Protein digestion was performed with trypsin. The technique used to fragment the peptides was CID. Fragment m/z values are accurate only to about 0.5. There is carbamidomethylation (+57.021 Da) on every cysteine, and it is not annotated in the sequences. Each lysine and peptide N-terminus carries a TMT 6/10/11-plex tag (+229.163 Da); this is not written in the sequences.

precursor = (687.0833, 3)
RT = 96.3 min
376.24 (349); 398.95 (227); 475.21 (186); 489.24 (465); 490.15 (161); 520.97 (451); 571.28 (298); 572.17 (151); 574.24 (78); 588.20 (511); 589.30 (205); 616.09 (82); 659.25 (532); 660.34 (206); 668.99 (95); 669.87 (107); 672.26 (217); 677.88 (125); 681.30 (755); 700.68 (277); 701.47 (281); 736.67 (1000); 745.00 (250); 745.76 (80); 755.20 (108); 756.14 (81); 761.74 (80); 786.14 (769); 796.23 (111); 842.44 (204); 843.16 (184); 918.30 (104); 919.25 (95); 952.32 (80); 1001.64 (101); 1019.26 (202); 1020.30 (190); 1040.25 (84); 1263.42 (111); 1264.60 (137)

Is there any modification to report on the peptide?
No, none.

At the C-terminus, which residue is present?
K, that is, lysine.

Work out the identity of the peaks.
ion	m/z
y1 +K	376.24
y2 +L	489.24
y3 +V	588.20
y4 +A	659.25
y5 +H	796.23
y5++	398.95
y7++ +PF	520.97
y11++	745.00
b5	755.20
b6 +Y	918.30
b7 +T	1019.26
b9 +PF	1263.42
b10++ +H	700.68
b11++ +A	736.67
b12++ +V	786.14
b13++ +L	842.44
prec-H2O+++	681.30
y2 M+1	490.15
y3 M+1	589.30
y4 M+1	660.34

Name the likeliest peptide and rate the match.
LIDLAYTPFHAVLK [99%]

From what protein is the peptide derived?
Integrator complex subunit 14 (Ints14, Q8R3P6), residues 204 to 217.

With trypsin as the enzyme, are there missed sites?
It has none.

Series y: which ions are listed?
y1, y2, y3, y4, y5, y7 and y11.

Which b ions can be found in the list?
b5, b6, b7, b9, b10, b11, b12 and b13.